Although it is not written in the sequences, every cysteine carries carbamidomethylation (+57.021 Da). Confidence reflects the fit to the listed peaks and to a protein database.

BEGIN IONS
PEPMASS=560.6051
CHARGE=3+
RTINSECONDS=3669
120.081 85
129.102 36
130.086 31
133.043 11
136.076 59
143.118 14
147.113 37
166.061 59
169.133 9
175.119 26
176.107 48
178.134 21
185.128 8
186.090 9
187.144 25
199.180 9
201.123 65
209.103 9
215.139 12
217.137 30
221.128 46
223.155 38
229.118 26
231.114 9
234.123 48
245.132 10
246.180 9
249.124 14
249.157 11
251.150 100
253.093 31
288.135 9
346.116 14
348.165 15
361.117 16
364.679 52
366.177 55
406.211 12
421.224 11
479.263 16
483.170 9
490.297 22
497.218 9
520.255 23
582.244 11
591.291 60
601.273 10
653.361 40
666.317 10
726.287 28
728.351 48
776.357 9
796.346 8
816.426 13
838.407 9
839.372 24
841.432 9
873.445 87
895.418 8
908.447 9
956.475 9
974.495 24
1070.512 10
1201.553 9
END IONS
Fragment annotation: 251.150 b2 | 591.291 y5 | 366.177 b3 | 364.679 y6(2+) | 728.351 y6 | 223.155 a2 | 147.113 y1 | 129.102 y1-H2O | 130.086 y1-NH3 | 839.372 b7 | 520.255 y4 | 479.263 b4 | 361.117 internal MND | 348.165 b3-H2O | 346.116 internal ANC | 406.211 y3 | 133.043 Imm-C(cam) | 421.224 y7(2+) | 601.273 y10(2+) | 1070.512 y9 | 246.180 y2 | 841.432 y7 | 497.218 internal HDIM | 1201.553 y10
Top candidate: LHDIMNDIHANCVK
How sure: 99%
Next best: none
Modified residues: only the fixed ones; Monoisotopic mass: 1678.7919 Da; Precursor mass error: +0.9 ppm; Residues the ladder does not order: L1-H2, N6-D7

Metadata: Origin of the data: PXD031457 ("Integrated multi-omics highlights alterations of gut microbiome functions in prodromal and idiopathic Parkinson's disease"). The sample was digested using trypsin. Recorded on Q Exactive HF.